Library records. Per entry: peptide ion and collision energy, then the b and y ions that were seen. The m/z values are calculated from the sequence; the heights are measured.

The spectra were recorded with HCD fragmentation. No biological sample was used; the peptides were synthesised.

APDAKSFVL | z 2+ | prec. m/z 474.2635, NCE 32
(438.745,100) "y8 2+" | (132.102,78) "y1"
(779.430,50) "y7" | (717.357,40) "b7"
(284.124,36) "b3" | (169.097,30) "b2"
(231.170,23) "y2" | (664.403,21) "y6"
(816.425,20) "b8" | (355.161,13) "b4"
(483.256,12) "b5" | (593.366,10) "y5"
(570.288,9) "b6" | (876.483,9) "y8"
(408.716,2) "b8 2+"

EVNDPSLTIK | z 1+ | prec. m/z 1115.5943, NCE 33
(658.413,100) "y6" | (361.245,19) "y3"
(458.188,11) "b4" | (474.329,9) "y4"
(755.357,8) "b7" | (856.405,6) "b8"
(147.113,5) "y1" | (642.273,4) "b6"
(561.361,4) "y5" | (887.483,4) "y8"
(229.118,3) "b2" | (260.197,3) "y2"

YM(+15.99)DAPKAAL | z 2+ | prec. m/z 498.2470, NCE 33
(499.324,100) "y5" | (685.388,53) "y7"
(132.102,36) "y1" | (426.133,32) "b3"
(570.361,29) "y6" | (497.170,24) "b4"
(311.106,24) "b2" | (832.423,21) "y8"
(203.139,20) "y2" | (402.271,9) "y4"
(793.355,9) "b7" | (416.715,8) "y8 2+"
(864.392,7) "b8" | (397.181,6) "b7 2+"
(432.700,5) "b8 2+" | (594.223,3) "b5"
(361.663,2) "b6 2+" | (274.176,2) "y3"
(722.318,2) "b6"

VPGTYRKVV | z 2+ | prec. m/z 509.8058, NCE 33
(460.272,100) "y8 2+" | (822.483,41) "y7"
(401.732,22) "b7 2+" | (919.536,19) "y8"
(451.266,19) "b8 2+" | (765.462,8) "y6"
(664.414,5) "y5" | (411.745,4) "y7 2+"
(197.128,3) "b2" | (802.457,3) "b7"
(217.155,2) "y2" | (383.235,2) "y6 2+"
(118.086,1) "y1" | (254.150,1) "b3"

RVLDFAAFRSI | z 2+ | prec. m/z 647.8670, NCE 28
(484.288,100) "b4" | (811.446,62) "y7"
(538.804,38) "b9 2+" | (582.320,12) "b10 2+"
(773.430,10) "b7" | (219.134,7) "y2"
(702.393,6) "b6" | (1138.625,6) "y10"
(369.261,4) "b3" | (920.499,4) "b8"
(1039.557,4) "y9" | (926.473,4) "y8"
(664.378,3) "y6" | (631.356,3) "b5"
(593.341,3) "y5" | (256.177,2) "b2"
(132.102,2) "y1" | (375.235,2) "y3"
(522.303,1) "y4" | (387.219,1) "b7 2+"

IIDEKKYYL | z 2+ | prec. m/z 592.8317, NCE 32
(958.488,100) "y7" | (536.290,38) "y8 2+"
(1071.572,29) "y8" | (479.748,26) "y7 2+"
(132.102,26) "y1" | (227.175,25) "b2"